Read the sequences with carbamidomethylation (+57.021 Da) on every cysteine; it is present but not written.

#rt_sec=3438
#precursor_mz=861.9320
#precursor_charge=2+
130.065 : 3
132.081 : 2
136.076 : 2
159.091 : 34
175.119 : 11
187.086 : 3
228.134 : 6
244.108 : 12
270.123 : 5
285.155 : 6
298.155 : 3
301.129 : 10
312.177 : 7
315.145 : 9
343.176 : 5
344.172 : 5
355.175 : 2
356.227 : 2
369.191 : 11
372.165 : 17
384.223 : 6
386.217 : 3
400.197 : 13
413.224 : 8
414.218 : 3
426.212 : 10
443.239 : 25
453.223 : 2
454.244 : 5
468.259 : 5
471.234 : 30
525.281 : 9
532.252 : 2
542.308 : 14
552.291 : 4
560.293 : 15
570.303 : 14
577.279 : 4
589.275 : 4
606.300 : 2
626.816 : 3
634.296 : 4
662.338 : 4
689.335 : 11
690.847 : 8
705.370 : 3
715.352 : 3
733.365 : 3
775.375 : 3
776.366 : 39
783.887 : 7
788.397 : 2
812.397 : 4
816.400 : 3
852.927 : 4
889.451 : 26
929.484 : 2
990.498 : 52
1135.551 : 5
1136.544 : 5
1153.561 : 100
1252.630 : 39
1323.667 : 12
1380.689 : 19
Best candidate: VGWGAVYTLSEFTHR
P(correct): 0.99
Close rivals: -
Modified residues: none; Calculated mass: 1721.8526 Da; Precursor error: -1.8 ppm; Explained intensity: 86%; Bond coverage: 14 of 14; From protein: Protein N-terminal glutamine amidohydrolase (NTAQ1, Q96HA8); Order taken from the database: none
Fragment annotation:
m/z 136.076: imm. Y
m/z 159.091: imm. W
m/z 175.119: y1
m/z 228.134: int(GAV)
m/z 244.108: int(GW)
m/z 301.129: int(GWG)
m/z 312.177: y2
m/z 315.145: int(WGA)
m/z 343.176: b3
m/z 372.165: int(GWGA)
m/z 400.197: b4
m/z 413.224: y3
m/z 443.239: a5
m/z 453.223: b5-H2O
m/z 471.234: b5
m/z 542.308: a6
m/z 552.291: b6-H2O
m/z 560.293: y4
m/z 570.303: b6
m/z 577.279: y9^2
m/z 626.816: y10^2
m/z 662.338: y11^2
m/z 689.335: y5
m/z 690.847: y12^2
m/z 705.370: a7
m/z 715.352: b7-H2O
m/z 733.365: b7
m/z 775.375: y13-NH3^2
m/z 776.366: y6
m/z 783.887: y13^2
m/z 812.397: y14^2
m/z 816.400: b8-H2O
m/z 852.927: precursor-H2O^2
m/z 889.451: y7
m/z 929.484: b9-H2O
m/z 990.498: y8
m/z 1135.551: y9-H2O
m/z 1136.544: y9-NH3
m/z 1153.561: y9
m/z 1252.630: y10
m/z 1323.667: y11
m/z 1380.689: y12

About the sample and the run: The sample was obtained from Homo sapiens. Digested with trypsin. Fragment ions were generated by HCD.